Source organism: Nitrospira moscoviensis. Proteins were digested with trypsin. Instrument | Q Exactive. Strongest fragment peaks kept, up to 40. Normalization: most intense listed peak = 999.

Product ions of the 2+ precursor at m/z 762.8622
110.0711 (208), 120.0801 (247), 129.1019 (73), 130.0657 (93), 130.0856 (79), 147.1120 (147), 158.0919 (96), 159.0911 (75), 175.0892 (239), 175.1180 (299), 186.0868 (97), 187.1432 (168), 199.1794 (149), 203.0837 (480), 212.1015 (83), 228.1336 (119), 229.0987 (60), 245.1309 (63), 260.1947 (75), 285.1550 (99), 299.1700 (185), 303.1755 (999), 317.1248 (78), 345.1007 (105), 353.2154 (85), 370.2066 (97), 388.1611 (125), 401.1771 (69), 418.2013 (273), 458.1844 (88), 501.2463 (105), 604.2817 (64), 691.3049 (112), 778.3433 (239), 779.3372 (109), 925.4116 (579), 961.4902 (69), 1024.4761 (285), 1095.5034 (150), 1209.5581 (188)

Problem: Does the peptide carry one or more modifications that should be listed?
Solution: Yep: deamidation on N11.

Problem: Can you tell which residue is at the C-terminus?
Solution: It is arginine (R).

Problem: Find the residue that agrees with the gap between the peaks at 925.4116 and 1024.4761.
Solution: They sit 99.0645 apart, and that matches valine (V) (residue mass 99.0684).

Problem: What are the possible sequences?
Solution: MAINAVFSSWN(deam)GAR
Match probability: 0.99
Other possibilities: none

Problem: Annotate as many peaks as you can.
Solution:
120.0801 → imm(F)
158.0919 → y1-NH3
159.0911 → imm(W)
175.0892 → a2
175.1180 → y1
186.0868 → internal-NA
203.0837 → b2
228.1336 → internal-IN
285.1550 → internal-NAV
299.1700 → internal-AIN
303.1755 → y3
370.2066 → internal-AINA
401.1771 → y4-NH3
418.2013 → y4
501.2463 → b5
604.2817 → y5
691.3049 → y6
778.3433 → y7
925.4116 → y8
1024.4761 → y9
1209.5581 → y11

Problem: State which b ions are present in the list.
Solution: b2 and b5.

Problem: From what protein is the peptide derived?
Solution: Pyruvate, phosphate dikinase (ppdK, A0A0K2GF53), residues 210 to 223.

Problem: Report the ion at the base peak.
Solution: The ion y3 gives the peak at m/z 303.1755; it corresponds to the last 3 residues (GAR), charge 1+.